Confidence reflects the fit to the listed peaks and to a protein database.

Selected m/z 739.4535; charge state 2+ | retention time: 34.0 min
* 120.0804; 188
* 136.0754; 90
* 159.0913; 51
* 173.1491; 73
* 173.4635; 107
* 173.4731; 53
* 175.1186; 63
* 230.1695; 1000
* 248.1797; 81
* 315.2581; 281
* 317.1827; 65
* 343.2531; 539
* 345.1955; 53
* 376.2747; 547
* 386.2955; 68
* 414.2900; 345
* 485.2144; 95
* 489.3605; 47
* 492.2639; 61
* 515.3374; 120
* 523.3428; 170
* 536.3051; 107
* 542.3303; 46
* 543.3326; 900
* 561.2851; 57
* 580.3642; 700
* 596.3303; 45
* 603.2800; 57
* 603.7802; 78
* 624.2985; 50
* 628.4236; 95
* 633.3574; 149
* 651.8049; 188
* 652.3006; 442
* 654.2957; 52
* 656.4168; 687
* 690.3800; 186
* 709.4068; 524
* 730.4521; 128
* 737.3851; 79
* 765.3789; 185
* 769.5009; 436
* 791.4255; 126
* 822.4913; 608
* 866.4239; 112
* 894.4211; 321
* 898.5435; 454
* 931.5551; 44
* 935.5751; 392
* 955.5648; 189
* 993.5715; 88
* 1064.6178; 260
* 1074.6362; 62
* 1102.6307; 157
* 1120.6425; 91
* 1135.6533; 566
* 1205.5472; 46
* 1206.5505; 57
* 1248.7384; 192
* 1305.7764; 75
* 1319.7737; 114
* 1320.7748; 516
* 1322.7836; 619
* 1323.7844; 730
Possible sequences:
1) (+229.16)-LAEIIEGFK(+229.16) | very strong, 99%
Elemental formula: C64[13C]8H118N12[15N]2O18
Error: -2.2 ppm
Backbone bonds with an ion: 8 of 8
Protein: Autophagy-related protein (CTHT_0057390, G0SCI8)
Protein's organism: Chaetomium thermophilum
Fragment annotation: F immonium (120.08), cleaved tag (230.17), a1 (315.26), b1 (343.25), y1 (376.27), a2 (386.30), b2 (414.29), a3 (515.34), y2 (523.34), b3 (543.33), y3 (580.36), a4 (628.42), b4 (656.42), y4 (709.41), p-H2O 2+ (730.45), b5 (769.50), y5 (822.49), b6 (898.54), y6 (935.58), b7 (955.56), y7 (1064.62), a8 (1074.64), b8 (1102.63), y8 (1135.65)

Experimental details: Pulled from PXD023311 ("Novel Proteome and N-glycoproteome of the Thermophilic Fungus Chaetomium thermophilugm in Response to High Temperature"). The sample originates from Thermochaetoides thermophila. Sample conditions: strain: CGMCC 3.17990; material: mycelium; medium: CCM medium; time: 3 days growth; temperature: 30, 50 and 55 °C mixed in one TMT set; fraction: 12. Cleavage enzyme: trypsin. Peptides were fragmented with HCD and the spectra were recorded on Q Exactive Plus.